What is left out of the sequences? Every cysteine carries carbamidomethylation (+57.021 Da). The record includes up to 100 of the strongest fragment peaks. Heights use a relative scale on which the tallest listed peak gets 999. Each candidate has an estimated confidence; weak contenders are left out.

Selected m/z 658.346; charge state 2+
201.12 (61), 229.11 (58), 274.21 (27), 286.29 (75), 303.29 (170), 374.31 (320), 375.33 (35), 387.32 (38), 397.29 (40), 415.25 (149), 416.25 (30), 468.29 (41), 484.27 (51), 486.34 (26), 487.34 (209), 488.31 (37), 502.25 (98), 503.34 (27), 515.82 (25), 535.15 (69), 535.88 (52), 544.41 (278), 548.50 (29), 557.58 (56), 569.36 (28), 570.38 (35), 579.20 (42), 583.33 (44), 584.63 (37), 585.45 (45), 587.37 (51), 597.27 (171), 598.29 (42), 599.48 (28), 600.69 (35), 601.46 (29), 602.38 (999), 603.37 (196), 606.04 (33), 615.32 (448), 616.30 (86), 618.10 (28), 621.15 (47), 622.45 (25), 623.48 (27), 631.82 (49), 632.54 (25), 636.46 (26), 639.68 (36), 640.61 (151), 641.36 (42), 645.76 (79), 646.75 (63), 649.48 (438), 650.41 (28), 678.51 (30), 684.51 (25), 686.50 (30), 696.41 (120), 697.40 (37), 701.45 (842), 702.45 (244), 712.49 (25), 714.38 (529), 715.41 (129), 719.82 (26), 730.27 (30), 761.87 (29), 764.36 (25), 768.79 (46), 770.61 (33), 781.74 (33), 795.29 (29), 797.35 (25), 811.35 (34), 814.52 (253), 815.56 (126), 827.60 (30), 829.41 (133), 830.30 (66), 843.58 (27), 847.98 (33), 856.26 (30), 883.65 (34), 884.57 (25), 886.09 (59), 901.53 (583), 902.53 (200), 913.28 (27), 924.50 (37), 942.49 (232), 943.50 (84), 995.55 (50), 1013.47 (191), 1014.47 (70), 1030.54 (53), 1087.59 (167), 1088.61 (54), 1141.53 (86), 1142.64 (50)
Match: DLGESLVDLAQR, 0.99
Mods: none | Formula: C55H94N16O21 | Theoretical neutral mass: 1314.6779 Da | Intensity explained: 81% | Bonds covered: 10 of 11 | Residues the ladder does not order: D1-L2
Assigned peaks:
303.29,y2
374.31,y3
487.34,y4
602.38,y5
701.45,y6
814.52,y7
901.53,y8
1030.54,y9
1087.59,y10
544.41,y10++
229.11,b2
415.25,b4
502.25,b5
615.32,b6
714.38,b7
829.41,b8
942.49,b9
1013.47,b10
1141.53,b11
397.29,b4-H2O
484.27,b5-H2O
597.27,b6-H2O
696.41,b7-H2O
811.35,b8-H2O
924.50,b9-H2O
995.55,b10-H2O
201.12,a2
387.32,a4
587.37,a6
649.48,precursor-H2O++
375.33,y3 13C
416.25,b4 13C
488.31,y4 13C
503.34,b5 13C
598.29,b6-H2O 13C
603.37,y5 13C
616.30,b6 13C
697.40,b7-H2O 13C
702.45,y6 13C
715.41,b7 13C
815.56,y7 13C
830.30,b8 13C
902.53,y8 13C
943.50,b9 13C
1014.47,b10 13C
1088.61,y10 13C
1142.64,b11 13C

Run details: In terms of species, the sample is from Magallana gigas. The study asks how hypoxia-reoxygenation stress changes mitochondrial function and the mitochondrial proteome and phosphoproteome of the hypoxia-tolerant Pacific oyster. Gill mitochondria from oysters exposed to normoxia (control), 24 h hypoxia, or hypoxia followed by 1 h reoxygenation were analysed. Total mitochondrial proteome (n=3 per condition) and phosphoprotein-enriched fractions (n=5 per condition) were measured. The sample: material: gill mitochondria; extract: phosphoprotein-enriched mitochondrial proteins. Digestion enzyme: trypsin. Fragment m/z values are accurate only to about 0.5.